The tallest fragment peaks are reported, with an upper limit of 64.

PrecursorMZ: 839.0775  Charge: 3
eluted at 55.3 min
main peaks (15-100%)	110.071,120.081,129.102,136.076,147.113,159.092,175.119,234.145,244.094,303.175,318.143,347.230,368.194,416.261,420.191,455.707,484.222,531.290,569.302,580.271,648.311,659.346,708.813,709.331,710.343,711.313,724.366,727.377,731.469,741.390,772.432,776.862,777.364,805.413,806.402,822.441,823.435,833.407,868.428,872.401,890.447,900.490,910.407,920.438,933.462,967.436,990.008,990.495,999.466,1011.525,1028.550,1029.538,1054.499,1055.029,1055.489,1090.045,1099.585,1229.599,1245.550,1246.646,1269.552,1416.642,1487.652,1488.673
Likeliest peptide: HLDDVMQAGSSQFAQQLQDLQR
Estimated probability: 0.90
Other candidates: none
Elemental formula: C105H167N33O37S; Monoisotopic mass: 2514.1921 Da; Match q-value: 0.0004
Marked peaks:
110.071	imm H
120.081	imm F
175.119	y1
244.094	int QD
303.175	y2
416.261	y3
420.191	b7 2+
455.707	b8 2+
484.222	b9 2+
531.290	y4
580.271	b5
659.346	y5
708.813	b13 2+
711.313	b6
772.432	y6
833.407	precursor-NH3 3+
872.401	b16 2+
900.490	y7
910.407	b8
967.436	b9
1011.525	y8-NH3
1028.550	y8
1099.585	y9
1246.646	y10
1269.552	b12
1487.652	b14

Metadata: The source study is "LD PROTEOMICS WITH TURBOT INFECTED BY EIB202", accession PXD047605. The analysed material came from Scophthalmus maximus. The sample: material: liver lipid droplets; time: 48 hours post-injection; treatment: PBS injection (control). The peptides come from proteins digested with trypsin. The measurements used Q Exactive HF as the mass spectrometer and HCD for fragmentation.